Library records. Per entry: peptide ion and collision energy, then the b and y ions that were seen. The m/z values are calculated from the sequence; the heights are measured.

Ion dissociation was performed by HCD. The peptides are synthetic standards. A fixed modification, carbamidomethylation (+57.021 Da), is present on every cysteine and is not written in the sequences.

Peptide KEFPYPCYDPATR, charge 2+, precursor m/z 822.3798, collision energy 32
peak 444.257 / 100 = y4
peak 979.430 / 39 = y8
peak 1239.546 / 32 = y10
peak 405.213 / 15 = b3
peak 490.219 / 13 = y8²⁺
peak 175.119 / 7 = y1
peak 1142.494 / 7 = y9
peak 1200.503 / 7 = b9
peak 665.329 / 6 = b5
peak 693.811 / 6 = y11²⁺
peak 258.145 / 5 = b2
peak 1386.615 / 5 = y11
peak 882.377 / 4 = y7
peak 722.347 / 3 = y6
peak 502.266 / 2 = b4
peak 559.283 / 2 = y5
peak 571.750 / 2 = y9²⁺
peak 1515.657 / 2 = y12
peak 620.277 / 1 = y10²⁺

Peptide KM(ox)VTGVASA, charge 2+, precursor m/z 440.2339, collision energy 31
peak 177.087 / 100 = y2
peak 632.344 / 70 = b6
peak 703.381 / 46 = b7
peak 533.275 / 38 = b5
peak 404.214 / 16 = y5
peak 604.330 / 15 = y7
peak 476.254 / 10 = b4
peak 248.124 / 8 = y3
peak 276.138 / 6 = b2
peak 790.413 / 6 = b8
peak 375.206 / 4 = b3
peak 352.194 / 3 = b7²⁺
peak 395.710 / 3 = b8²⁺
peak 316.675 / 2 = b6²⁺

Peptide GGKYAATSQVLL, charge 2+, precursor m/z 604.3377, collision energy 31
peak 864.421 / 100 = b9
peak 245.186 / 89 = y2
peak 963.489 / 86 = b10
peak 548.283 / 38 = b6
peak 649.330 / 33 = b7
peak 432.714 / 28 = b9²⁺
peak 477.246 / 27 = b5
peak 482.248 / 17 = b10²⁺
peak 132.102 / 15 = y1
peak 736.362 / 12 = b8
peak 406.208 / 11 = b4
peak 325.169 / 10 = b7²⁺
peak 1076.573 / 9 = b11
peak 243.145 / 8 = b3
peak 368.685 / 6 = b8²⁺
peak 344.254 / 4 = y3
peak 115.050 / 1 = b2

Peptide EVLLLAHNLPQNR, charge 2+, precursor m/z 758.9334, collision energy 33
peak 949.496 / 100 = y8
peak 342.202 / 89 = b3
peak 878.459 / 86 = y7
peak 514.273 / 85 = y4
peak 229.118 / 73 = b2
peak 741.400 / 65 = y6
peak 1062.580 / 61 = y9
peak 455.286 / 37 = b4
peak 627.357 / 30 = y5
peak 439.733 / 25 = y7²⁺
peak 1175.664 / 22 = y10
peak 588.336 / 18 = y10²⁺
peak 644.878 / 18 = y11²⁺
peak 175.119 / 16 = y1
peak 475.252 / 15 = y8²⁺
peak 531.794 / 15 = y9²⁺
peak 890.509 / 13 = b8
peak 1003.594 / 10 = b9
peak 1288.748 / 9 = y11
peak 776.466 / 8 = b7
peak 568.370 / 7 = b5
peak 289.162 / 5 = y2
peak 639.408 / 5 = b6
peak 417.220 / 4 = y3
peak 694.412 / 2 = y12²⁺

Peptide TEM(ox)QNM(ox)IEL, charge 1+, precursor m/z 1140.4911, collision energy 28
peak 767.270 / 100 = b6
peak 620.234 / 55 = b5
peak 880.354 / 49 = b7
peak 1009.396 / 28 = b8
peak 506.192 / 24 = b4
peak 910.401 / 21 = y7
peak 378.133 / 16 = b3
peak 635.307 / 13 = y5
peak 521.264 / 9 = y4
peak 763.365 / 9 = y6
peak 374.229 / 6 = y3

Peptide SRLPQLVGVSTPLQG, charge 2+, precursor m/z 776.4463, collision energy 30
peak 414.235 / 100 = y4
peak 1138.658 / 68 = b11
peak 204.098 / 58 = y2
peak 794.488 / 48 = b7
peak 950.578 / 34 = b9
peak 1348.795 / 24 = b13
peak 695.420 / 19 = b6
peak 1037.610 / 13 = b10
peak 515.282 / 12 = y5
peak 357.224 / 11 = b3
peak 475.793 / 11 = b9²⁺
peak 851.510 / 11 = b8
peak 582.336 / 10 = b5
peak 317.182 / 9 = y3
peak 426.259 / 7 = b8²⁺
peak 758.404 / 7 = y8
peak 244.140 / 6 = b2
peak 397.748 / 3 = b7²⁺
peak 602.314 / 3 = y6
peak 618.359 / 2 = b12²⁺
peak 674.901 / 2 = b13²⁺
peak 454.277 / 1 = b4
peak 569.833 / 1 = b11²⁺
peak 701.383 / 1 = y7
peak 857.473 / 1 = y9

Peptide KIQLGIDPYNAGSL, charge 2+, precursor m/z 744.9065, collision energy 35
peak 768.461 / 100 = b7
peak 219.134 / 55 = y2
peak 653.434 / 40 = b6
peak 132.102 / 32 = y1
peak 1028.578 / 25 = b9
peak 370.245 / 22 = b3
peak 483.329 / 20 = b4
peak 433.261 / 15 = b8²⁺
peak 607.332 / 14 = b11²⁺
peak 540.350 / 13 = b5
peak 276.155 / 11 = y3
peak 721.352 / 11 = y7
peak 865.514 / 9 = b8
peak 1142.620 / 9 = b10
peak 242.186 / 6 = b2
peak 347.193 / 6 = y4
peak 461.235 / 6 = y5
peak 571.814 / 5 = b10²⁺
peak 1213.658 / 5 = b11
peak 384.734 / 3 = b7²⁺
peak 1270.679 / 3 = b12
peak 514.792 / 2 = b9²⁺
peak 624.299 / 1 = y6
peak 836.378 / 1 = y8

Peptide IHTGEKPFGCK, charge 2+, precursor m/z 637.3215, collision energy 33
peak 251.150 / 100 = b2
peak 1023.493 / 86 = y9
peak 580.779 / 52 = y10²⁺
peak 608.286 / 49 = y5
peak 922.445 / 31 = y8
peak 352.198 / 14 = b3
peak 147.113 / 11 = y1
peak 736.381 / 11 = y6
peak 364.165 / 10 = y3
peak 512.250 / 8 = y9²⁺
peak 307.143 / 6 = y2
peak 564.269 / 6 = b10²⁺
peak 511.233 / 3 = y4
peak 538.262 / 3 = b5
peak 666.357 / 3 = b6
peak 865.424 / 3 = y7
peak 910.478 / 2 = b8
peak 1127.530 / 2 = b10
peak 1160.552 / 2 = y10
peak 409.219 / 1 = b4

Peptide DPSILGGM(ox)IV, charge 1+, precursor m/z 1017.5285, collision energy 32
peak 526.287 / 100 = b5
peak 300.119 / 98 = b3
peak 787.365 / 96 = b8
peak 640.330 / 81 = b7
peak 413.203 / 72 = b4
peak 605.333 / 53 = y6
peak 583.309 / 51 = b6
peak 900.450 / 32 = b9
peak 213.087 / 14 = b2
peak 378.206 / 14 = y3
peak 231.170 / 11 = y2